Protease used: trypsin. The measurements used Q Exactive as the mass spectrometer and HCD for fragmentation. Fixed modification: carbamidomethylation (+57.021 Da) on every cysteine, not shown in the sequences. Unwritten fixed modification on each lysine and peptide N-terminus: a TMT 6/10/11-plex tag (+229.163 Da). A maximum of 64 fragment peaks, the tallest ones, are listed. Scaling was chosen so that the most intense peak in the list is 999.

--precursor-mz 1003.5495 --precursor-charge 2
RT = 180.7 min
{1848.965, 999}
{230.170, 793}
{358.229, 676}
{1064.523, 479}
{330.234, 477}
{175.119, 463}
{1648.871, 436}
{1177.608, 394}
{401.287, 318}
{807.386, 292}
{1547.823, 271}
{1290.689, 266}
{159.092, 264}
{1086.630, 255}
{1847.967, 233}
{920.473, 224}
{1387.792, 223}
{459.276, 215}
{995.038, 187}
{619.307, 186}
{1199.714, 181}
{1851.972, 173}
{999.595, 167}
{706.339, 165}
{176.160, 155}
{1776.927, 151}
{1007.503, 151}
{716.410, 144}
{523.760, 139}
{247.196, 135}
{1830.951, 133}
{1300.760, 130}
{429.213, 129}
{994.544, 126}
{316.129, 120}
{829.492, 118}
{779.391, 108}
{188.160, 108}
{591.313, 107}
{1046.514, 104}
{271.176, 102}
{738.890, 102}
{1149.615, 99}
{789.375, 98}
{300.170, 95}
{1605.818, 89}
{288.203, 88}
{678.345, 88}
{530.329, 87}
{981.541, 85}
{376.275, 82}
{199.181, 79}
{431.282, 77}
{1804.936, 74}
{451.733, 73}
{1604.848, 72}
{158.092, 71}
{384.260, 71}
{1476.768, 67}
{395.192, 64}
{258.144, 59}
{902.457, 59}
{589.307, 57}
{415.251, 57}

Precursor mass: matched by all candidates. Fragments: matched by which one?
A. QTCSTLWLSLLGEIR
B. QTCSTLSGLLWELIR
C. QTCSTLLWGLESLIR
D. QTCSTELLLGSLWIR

QTCSTLSGLLWELIR, labeled B. The b and y ion matches total 14 for A, 25 for B, 16 for C and 12 for D.

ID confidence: firm
Fragment matches:
158.092 y1-NH3
159.092 immonium W
175.119 y1
230.170 cleaved tag
258.144 int. LSG
271.176 y2-NH3
288.203 y2
300.170 int. LW
316.129 int. WE
330.234 a1
358.229 b1
384.260 y3-NH3
401.287 y3
429.213 int. LWE
431.282 a2
459.276 b2
530.329 y4
591.313 a3
619.307 b3
678.345 a4
706.339 b4
716.410 y5
779.391 a5
789.375 b5-H2O
807.386 b5
829.492 y6
902.457 b6-H2O
920.473 b6
994.544 parent-H2O^2
995.038 parent-NH3^2
999.595 y8
1007.503 b7
1046.514 b8-H2O
1064.523 b8
1086.630 y9
1149.615 a9
1177.608 b9
1199.714 y10
1290.689 b10
1300.760 y11
1387.792 y12
1476.768 b11
1547.823 y13
1605.818 b12
1648.871 y14